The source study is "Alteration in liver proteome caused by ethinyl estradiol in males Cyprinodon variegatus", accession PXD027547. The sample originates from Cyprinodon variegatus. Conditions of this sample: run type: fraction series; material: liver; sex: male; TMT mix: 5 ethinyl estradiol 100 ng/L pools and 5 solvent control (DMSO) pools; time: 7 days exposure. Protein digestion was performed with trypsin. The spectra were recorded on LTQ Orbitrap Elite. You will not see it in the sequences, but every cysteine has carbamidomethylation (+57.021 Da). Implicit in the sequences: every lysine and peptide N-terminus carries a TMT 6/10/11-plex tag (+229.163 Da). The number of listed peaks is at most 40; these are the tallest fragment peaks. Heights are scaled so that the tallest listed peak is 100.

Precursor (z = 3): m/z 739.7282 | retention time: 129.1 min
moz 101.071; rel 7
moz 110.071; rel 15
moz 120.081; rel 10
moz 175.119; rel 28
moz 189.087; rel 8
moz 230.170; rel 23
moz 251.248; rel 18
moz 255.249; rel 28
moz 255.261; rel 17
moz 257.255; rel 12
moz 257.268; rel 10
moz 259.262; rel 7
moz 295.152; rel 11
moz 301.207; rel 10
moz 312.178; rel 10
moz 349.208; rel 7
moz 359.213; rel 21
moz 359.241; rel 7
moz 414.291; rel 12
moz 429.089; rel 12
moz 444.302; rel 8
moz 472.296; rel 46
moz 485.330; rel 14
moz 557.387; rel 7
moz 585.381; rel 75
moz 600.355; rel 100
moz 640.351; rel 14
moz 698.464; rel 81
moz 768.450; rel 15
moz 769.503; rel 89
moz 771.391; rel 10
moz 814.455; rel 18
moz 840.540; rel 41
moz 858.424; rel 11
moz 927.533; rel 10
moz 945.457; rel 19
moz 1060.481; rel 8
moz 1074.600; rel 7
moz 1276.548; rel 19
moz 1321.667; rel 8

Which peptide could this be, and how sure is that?
  ALADPAQSCFINNQVLAR - 99%

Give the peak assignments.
{"175.12": "y1 +R", "359.24": "y3 +LA", "814.46": "y7", "927.53": "y8 +I", "1074.60": "y9 +F", "1321.67": "y11 +SC", "301.21": "b1 +A", "414.29": "b2 +L", "485.33": "b3 +A", "600.36": "b4 +D", "768.45": "b6 +PA", "858.42": "y15-NH3++", "101.07": "imm(Q)", "120.08": "imm(F)", "230.17": "cleaved tag"}

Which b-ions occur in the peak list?
b1, b2, b3, b4 and b6.